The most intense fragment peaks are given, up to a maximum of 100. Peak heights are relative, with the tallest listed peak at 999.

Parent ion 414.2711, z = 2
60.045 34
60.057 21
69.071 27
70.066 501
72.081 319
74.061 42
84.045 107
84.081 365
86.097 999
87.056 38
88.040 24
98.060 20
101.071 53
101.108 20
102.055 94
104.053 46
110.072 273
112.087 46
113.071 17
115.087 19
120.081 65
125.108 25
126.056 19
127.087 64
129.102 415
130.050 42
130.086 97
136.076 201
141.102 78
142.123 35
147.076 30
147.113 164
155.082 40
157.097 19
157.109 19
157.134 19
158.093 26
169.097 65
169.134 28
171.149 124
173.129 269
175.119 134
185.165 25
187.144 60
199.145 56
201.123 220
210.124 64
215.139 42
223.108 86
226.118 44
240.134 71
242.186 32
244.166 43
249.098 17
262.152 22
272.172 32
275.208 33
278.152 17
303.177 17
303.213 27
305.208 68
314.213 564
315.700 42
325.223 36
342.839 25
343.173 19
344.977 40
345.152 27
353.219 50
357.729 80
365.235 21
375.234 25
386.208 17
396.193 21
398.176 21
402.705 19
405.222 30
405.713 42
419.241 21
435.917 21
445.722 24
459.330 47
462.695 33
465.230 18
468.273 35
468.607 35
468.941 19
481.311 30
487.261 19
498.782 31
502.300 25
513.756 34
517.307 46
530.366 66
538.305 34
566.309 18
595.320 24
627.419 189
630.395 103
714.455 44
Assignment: ISPAALKK, fair; ISPAAIKK, speculative
Observed mass: 826.528 Da
Marked peaks, taking the likeliest candidate: 147.113 -> y1 | 275.208 -> y2 | 459.330 -> y4 | 530.366 -> y5 | 627.419 -> y6 | 314.213 -> y6++ | 714.455 -> y7 | 357.729 -> y7++ | 201.123 -> b2 | 129.102 -> y1-H2O | 130.086 -> y1-NH3 | 173.129 -> a2 | 141.102 -> PA-CO internal | 169.097 -> PA internal | 240.134 -> PAA internal | 242.186 -> LK internal | 353.219 -> PAAL internal | 481.311 -> PAALK internal | 60.045 -> immonium S | 70.066 -> immonium P | 84.081 -> immonium K-NH3 | 86.097 -> immonium L/I | 101.108 -> immonium K

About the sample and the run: Organisms in this study: Homo sapiens and Mus musculus. Protein digestion was performed with trypsin. Spectrometer: Q Exactive.